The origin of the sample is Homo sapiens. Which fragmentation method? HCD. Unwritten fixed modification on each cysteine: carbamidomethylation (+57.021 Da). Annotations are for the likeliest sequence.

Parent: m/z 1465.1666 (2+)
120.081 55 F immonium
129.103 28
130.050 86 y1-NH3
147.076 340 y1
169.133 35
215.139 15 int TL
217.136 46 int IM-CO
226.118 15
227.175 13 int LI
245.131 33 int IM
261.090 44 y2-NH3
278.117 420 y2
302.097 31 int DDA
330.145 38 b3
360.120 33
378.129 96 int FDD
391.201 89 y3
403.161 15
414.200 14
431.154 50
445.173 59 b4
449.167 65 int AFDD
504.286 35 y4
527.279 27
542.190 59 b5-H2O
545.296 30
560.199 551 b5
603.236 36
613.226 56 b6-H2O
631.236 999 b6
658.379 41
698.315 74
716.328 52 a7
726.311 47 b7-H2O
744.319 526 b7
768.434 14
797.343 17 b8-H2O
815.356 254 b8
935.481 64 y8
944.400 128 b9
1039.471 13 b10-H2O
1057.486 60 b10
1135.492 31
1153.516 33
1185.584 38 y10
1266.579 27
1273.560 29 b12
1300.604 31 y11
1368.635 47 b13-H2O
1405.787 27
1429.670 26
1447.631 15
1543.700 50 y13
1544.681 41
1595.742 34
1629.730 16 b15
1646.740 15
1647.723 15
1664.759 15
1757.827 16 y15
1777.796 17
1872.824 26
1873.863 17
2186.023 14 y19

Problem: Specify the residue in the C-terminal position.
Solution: It is glutamine (Q).

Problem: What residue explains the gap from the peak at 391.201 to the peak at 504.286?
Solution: The spacing of 113.085 matches leucine or isoleucine (L/I), whose residue mass is 113.084.

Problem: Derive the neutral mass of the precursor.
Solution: 2928.319 Da, which is the difference m/z − 1.00728 multiplied by 2.

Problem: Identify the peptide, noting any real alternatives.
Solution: [-17.0265]-QAFDDAIAELDTLNEDSYKDSTLIMQ
How sure: 99%
Competing matches: none in contention